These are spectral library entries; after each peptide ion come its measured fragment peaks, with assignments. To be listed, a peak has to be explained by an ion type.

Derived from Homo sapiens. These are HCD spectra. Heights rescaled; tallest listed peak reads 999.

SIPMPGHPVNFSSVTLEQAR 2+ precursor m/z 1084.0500
110.072=83 (H immonium)
173.129=46 (a2)
175.119=24 (y1)
201.105=54 (int(PM-CO))
201.124=37 (b2)
229.100=85 (int(PM))
292.140=137 (int(PGH))
298.176=81 (b3)
374.215=55 (y3)
383.175=17 (int(PMPG))
488.262=17 (int(PGHPV))
520.233=269 (int(PMPGH))
692.352=71 (a7)
717.390=76 (y6)
720.348=160 (b7)
783.905=70 (y14-H2O^2)
792.911=75 (y14^2)
821.428=21 (y15^2)
860.943=18 (y16-H2O^2)
861.441=45 (y16-NH3^2)
869.947=999 (y16^2)
903.498=19 (y8)
975.484=75 (y18-NH3^2)
983.993=903 (y18^2)
990.519=68 (y9)
1137.597=23 (y10)
1251.633=76 (y11)
1350.708=34 (y12)
1447.753=741 (y13)
1738.873=124 (y16)
1966.968=16 (y18)
Match probability: 99%